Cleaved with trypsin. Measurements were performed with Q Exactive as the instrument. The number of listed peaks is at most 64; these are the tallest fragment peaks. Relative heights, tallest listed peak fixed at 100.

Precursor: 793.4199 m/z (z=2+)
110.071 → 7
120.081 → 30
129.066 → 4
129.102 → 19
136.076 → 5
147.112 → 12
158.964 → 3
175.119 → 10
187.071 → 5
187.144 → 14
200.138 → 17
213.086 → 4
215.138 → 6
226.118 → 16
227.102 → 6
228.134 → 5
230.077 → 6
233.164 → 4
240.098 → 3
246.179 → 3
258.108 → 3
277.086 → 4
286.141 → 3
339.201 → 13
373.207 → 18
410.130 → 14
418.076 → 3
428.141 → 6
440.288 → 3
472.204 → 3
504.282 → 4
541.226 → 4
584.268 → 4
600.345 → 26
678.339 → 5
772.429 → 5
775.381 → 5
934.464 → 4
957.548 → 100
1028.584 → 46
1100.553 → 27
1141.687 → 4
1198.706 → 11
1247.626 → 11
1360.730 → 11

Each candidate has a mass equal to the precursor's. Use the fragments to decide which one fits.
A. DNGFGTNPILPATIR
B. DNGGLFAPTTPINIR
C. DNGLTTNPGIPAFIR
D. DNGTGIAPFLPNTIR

It's D: DNGTGIAPFLPNTIR. Per candidate, the matched b and y ions number 2 for A, 2 for B, 2 for C and 7 for D.

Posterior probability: 99%
Interpreted peaks: 957.548 (y8), 1028.584 (y9), 120.081 (imm. F), 600.345 (y5), 187.144 (int TI-CO), 339.201 (int GIAP), 1198.706 (y11), 175.119 (y1), 230.077 (b2), 428.141 (b5-NH3), 215.138 (int TI), 1141.687 (y10), 541.226 (b6-NH3)